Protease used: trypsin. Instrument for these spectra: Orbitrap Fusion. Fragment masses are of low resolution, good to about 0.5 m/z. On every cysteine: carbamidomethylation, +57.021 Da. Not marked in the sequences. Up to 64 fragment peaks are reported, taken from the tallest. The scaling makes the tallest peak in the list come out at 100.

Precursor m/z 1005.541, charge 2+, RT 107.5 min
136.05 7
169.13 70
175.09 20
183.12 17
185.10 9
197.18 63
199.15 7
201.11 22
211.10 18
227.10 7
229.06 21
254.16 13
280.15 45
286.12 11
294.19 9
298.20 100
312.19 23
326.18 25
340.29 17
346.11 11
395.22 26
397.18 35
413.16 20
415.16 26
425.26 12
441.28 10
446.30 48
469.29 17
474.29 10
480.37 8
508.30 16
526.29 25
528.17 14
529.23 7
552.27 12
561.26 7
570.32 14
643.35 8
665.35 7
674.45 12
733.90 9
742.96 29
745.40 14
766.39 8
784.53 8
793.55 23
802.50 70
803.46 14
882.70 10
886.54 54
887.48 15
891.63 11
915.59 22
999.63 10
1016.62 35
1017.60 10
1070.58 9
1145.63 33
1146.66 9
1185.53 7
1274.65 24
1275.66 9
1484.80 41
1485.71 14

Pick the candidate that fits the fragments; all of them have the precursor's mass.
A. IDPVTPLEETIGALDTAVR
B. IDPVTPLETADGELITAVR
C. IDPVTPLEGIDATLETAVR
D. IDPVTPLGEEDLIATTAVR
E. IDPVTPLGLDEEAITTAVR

A; IDPVTPLEETIGALDTAVR.

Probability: 99%
Peaks accounted for: y1 +R (175.09), y4 +TAV (446.30), y5 +D (561.26), y6 +L (674.45), y7 +A (745.40), y8 +G (802.50), y9 +I (915.59), y10 +T (1016.62), y11 +E (1145.63), y12 +E (1274.65), y14 +PL (1484.80), y14^2 (742.96), y15^2 +T (793.55), y17^2 +PV (891.63), b2 +ID (229.06), b3 +P (326.18), b4 +V (425.26), b5 +T (526.29), y10-17 (999.63), y14-18^2 (733.90), b2-18 (211.10), b5-18 (508.30), a2 (201.11), a3 (298.20), a4 (397.18), y8-18 or y15-18^2 (784.53), y8 M+1 (803.46), y10 M+1 (1017.60), y11 M+1 (1146.66), y12 M+1 (1275.66), y14 M+1 (1485.71)